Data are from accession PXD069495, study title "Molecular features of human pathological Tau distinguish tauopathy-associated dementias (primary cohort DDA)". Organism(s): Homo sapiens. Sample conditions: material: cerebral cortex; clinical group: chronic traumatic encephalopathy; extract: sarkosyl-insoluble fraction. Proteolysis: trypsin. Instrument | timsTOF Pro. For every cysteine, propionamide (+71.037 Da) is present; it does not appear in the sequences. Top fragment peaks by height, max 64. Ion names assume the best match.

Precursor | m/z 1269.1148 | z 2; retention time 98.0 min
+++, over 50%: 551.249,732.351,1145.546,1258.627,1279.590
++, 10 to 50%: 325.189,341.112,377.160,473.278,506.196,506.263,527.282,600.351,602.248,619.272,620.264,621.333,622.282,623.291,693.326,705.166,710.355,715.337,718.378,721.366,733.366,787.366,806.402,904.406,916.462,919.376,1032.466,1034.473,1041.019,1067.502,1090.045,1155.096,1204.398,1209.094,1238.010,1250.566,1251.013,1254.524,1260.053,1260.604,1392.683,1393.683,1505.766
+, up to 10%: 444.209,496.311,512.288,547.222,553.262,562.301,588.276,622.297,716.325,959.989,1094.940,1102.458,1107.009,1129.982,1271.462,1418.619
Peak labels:
341.112 b3-H2O+
506.196 b4+
551.249 y4+
602.248 b5-NH3+
619.272 b5+
622.282 y5+
693.326 y6+
715.337 b6-NH3+
732.351 b6+
806.402 y7+
904.406 b8+
959.989 y17++
1032.466 b9+
1067.502 y9+
1090.045 y19++
1145.546 b10+
1258.627 b11+
1260.604 precursor-NH3++
1279.590 y11+
1392.683 y12+
1393.683 y12+ 13C
1505.766 y13+
Sequence: DDQFLLDGQLLPDNFIAACTEK (near certain)
Calculated monoisotopic mass: 2536.2156 Da; Precursor error: -0.2 ppm; Explained intensity: 59%; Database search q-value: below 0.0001; Protein: S-formylglutathione hydrolase (ESD, P10768); Residues: 225-246